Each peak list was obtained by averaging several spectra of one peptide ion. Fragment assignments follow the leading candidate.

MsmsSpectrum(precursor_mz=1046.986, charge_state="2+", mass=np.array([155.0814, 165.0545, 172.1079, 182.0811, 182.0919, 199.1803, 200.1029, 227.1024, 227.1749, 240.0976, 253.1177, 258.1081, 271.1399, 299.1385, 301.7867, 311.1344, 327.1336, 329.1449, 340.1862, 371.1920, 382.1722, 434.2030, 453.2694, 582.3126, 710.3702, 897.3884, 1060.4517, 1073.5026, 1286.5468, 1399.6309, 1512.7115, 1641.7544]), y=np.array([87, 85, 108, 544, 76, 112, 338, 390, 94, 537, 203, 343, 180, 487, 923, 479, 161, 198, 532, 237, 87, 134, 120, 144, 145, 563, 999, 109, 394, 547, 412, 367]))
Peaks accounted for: 182.08 = y1 +Y | 253.12 = y2 +A | 327.13 = b2 +YY | 897.39 = b7 | 1060.45 = b8 +Y | 1286.55 = b10 +PE | 1399.63 = b11 +L | 1512.71 = b12 +L | 1641.75 = b13 +E | 434.20 = y4-H2O | 299.14 = a2 | 172.11 = QA-CO internal | 199.18 = LL-CO internal | 200.10 = QA internal | 227.10 = PE internal | 227.17 = LL internal | 240.10 = EQ-H2O internal | 258.11 = EQ internal | 271.14 = QAA internal | 311.13 = EQA-H2O internal | 329.14 = EQA internal | 340.19 = PEL internal | 371.19 = LEQ internal | 453.27 = PELL internal | 582.31 = PELLE internal | 710.37 = PELLEQ internal
Shortlist:
1. YYGFTHQYPELLEQAAY - firm, 99%
Modified residues: none
Calculated monoisotopic mass: 2091.9578 Da
Share of listed intensity explained: 87%
From protein: N-acetyl-gamma-glutamyl-phosphate reductase (argC, P11446)
Residues: 117-133
Protein's organism: Escherichia coli
Residues whose order the peaks leave open: G3-Q7, P9-E10, Q14-A15

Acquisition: The specimen is from Escherichia coli. The fragments were produced by HCD.